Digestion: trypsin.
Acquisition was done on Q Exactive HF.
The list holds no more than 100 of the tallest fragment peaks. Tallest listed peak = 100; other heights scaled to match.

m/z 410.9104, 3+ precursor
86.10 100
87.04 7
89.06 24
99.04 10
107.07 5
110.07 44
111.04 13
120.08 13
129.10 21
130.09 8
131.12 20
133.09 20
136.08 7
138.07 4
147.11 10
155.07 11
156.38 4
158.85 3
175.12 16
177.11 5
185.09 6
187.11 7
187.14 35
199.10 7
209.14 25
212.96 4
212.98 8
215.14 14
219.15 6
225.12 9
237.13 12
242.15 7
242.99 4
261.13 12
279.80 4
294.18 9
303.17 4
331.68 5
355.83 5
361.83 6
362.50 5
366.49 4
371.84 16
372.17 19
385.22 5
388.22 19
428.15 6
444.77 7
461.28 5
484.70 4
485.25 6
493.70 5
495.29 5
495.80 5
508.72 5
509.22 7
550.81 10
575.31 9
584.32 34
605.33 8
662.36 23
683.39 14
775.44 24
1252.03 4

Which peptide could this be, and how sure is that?
LQTILSNSAKR (99%)

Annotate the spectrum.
{"175.12": "y1", "461.28": "y4", "662.36": "y6", "331.68": "y6²⁺", "775.44": "y7", "388.22": "y7²⁺", "444.77": "y8²⁺", "495.29": "y9²⁺", "242.15": "b2", "550.81": "y10-NH3²⁺", "225.12": "b2-NH3", "86.10": "immonium L/I", "495.80": "y9²⁺ M+1"}

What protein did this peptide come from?
Ganglioside GM2 activator (GM2A, E1BI28), residues 160 to 170.

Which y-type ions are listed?
y1, y4, y6, y7, y8 and y9.